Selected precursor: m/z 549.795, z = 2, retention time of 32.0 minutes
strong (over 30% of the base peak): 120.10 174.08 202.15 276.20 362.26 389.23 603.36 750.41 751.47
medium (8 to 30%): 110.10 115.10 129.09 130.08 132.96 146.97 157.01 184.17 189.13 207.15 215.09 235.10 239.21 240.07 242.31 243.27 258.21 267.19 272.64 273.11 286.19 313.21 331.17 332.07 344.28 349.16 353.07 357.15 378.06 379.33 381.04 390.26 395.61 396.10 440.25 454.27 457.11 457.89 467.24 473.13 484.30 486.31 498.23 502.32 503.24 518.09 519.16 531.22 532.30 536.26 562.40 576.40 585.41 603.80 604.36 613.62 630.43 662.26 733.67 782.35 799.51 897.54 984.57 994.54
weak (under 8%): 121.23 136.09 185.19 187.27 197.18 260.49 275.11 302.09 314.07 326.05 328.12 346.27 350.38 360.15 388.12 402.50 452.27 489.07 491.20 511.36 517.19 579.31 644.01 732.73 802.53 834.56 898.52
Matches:
1. NSFFTLLEK [0.99]
Modified residues: none; Formula: C52H79N11O15; Matched intensity: 39%; Cleavages seen: 8 of 8; Source protein: DNA-directed RNA polymerase subunit beta N-terminal section (rpoB1, Q8HTL6); Location: 133-141; Neutral mass: 1097.575 Da; Stretches of unproven order: none
Peak assignments: 120.10 immonium F | 129.09 y1-18 | 146.97 y1 | 174.08 a2 | 184.17 b2-18 | 202.15 b2 | 276.20 y2 | 302.09 y5^2+ | 331.17 b3-18 | 349.16 b3 | 389.23 y3 | 502.32 y4 | 579.31 b5-18 | 603.36 y5 | 750.41 y6 | 751.47 y6 isotope | 897.54 y7 | 898.52 y7 isotope | 984.57 y8

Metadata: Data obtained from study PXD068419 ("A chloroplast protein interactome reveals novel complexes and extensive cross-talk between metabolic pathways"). Species: Chlamydomonas reinhardtii. The sample: material: cells; genotype: expressing Venus-3xFLAG-tagged chloroplast protein; treatment: anti-FLAG affinity purification; medium: TP medium, air bubbling, 150 umol photons m-2 s-1 light; extract: FLAG pull-down eluate, in-gel tryptic digest. Digestion enzyme: trypsin. Spectrometer: Orbitrap Fusion Lumos. Fragment tolerance: 0.5 m/z.